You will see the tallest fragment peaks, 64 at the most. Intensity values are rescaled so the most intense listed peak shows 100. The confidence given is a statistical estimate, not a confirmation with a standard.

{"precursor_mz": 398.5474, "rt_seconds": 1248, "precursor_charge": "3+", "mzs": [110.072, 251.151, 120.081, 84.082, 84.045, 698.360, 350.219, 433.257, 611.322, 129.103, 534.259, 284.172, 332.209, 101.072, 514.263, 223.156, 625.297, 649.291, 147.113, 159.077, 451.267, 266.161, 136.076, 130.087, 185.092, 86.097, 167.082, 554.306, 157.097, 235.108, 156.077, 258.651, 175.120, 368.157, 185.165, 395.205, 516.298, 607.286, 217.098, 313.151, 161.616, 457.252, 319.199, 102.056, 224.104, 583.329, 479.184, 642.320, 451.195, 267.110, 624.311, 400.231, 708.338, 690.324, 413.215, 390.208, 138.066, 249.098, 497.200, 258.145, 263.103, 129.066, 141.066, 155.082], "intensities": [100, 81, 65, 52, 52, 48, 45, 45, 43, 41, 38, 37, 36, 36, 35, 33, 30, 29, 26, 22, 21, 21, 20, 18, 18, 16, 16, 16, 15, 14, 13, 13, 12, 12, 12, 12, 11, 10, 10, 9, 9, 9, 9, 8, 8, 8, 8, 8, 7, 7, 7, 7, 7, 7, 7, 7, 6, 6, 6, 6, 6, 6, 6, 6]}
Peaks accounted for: 147.113 -> y1+ +K, 284.172 -> y2+ +H, 413.215 -> y3+ +E, 514.263 -> y4+ +T, 642.320 -> y5+ +Q, 251.151 -> b2+ +HL, 350.219 -> b3+ +V, 451.267 -> b4+ +T, 129.103 -> y1-H2O+, 130.087 -> y1-NH3+, 266.161 -> y2-H2O+, 395.205 -> y3-H2O+, 624.311 -> y5-H2O+, 625.297 -> y5-NH3+, 313.151 -> y5-NH3++, 332.209 -> b3-H2O+, 433.257 -> b4-H2O+, 223.156 -> a2+, 249.098 -> internal EH-H2O, 267.110 -> internal EH, 368.157 -> internal TEH, 84.045 -> Imm-E-H2O, 84.082 -> Imm-K-NH3, 86.097 -> Imm-L/I, 101.072 -> Imm-Q, 102.056 -> Imm-E, 110.072 -> Imm-H
What it could be:
1. HLVTTQTEHK | high, 99%
Modifications: none; Molecular formula: C51H84N16O17; Calculated mass: 1192.6200 Da; Error: +0.3 ppm; Explained intensity: 59%; Bond coverage: 8 of 9; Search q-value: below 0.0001; Protein match: Cysteine desulfurase (Nfs1, Q9Z1J3); Observed mass: 1192.620 Da

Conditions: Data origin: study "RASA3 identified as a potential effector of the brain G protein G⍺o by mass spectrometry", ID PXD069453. Derived from Mus musculus. Conditions of this sample: material: whole brain lysate immunoprecipitate; treatment: anti-Gαo IP, GTPγS; dose: 100 µM nucleotide; extract: gel plug in-gel tryptic digest. Peptides were generated by digestion with trypsin. Acquisition was done on Q Exactive Plus.